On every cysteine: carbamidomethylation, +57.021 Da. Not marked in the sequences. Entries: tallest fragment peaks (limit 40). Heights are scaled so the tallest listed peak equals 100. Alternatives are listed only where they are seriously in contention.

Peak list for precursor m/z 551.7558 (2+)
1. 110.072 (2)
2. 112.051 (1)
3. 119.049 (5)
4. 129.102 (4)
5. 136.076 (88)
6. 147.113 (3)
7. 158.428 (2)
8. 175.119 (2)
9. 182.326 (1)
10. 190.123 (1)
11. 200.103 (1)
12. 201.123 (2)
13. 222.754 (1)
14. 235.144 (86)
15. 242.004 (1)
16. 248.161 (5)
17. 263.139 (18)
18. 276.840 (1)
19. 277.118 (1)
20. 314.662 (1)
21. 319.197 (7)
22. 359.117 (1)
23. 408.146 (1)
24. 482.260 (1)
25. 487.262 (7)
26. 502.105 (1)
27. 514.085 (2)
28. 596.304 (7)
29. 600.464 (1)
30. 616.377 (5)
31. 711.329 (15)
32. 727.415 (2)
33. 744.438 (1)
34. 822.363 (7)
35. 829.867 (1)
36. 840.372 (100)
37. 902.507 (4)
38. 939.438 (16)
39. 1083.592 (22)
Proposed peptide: YVEDNYATK
Conf.: very high, 99%
Close rivals: none close
Mods: none
Chemical formula: C49H71N11O18
Error: -0.7 ppm
Intensity explained: 83%
Backbone bonds with an ion: 8 of 8
Species: Escherichia coli
Order not shown by the fragments: none
Peaks accounted for:
147.113  y(1) +K
248.161  y(2) +T
319.197  y(3) +A
482.260  y(4) +Y
596.304  y(5) +N
711.329  y(6) +D
840.372  y(7) +E
939.438  y(8) +V
263.139  b(2) +YV
129.102  y(1)-H2O
822.363  y(7)-H2O
235.144  a(2)
359.117  internal-EDN
136.076  Y immonium

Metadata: organism=Escherichia coli. Sample conditions: strain: chi1488 (minicell-producing); material: minicells (cell poles); extract: anti-GFP pull-down of MS2-GFP-bound RNA, on-bead tryptic digest. Digest: trypsin. Recorded on Q Exactive Plus. Fragment m/z values are singly charged equivalents where a charge could be assigned, and as recorded otherwise.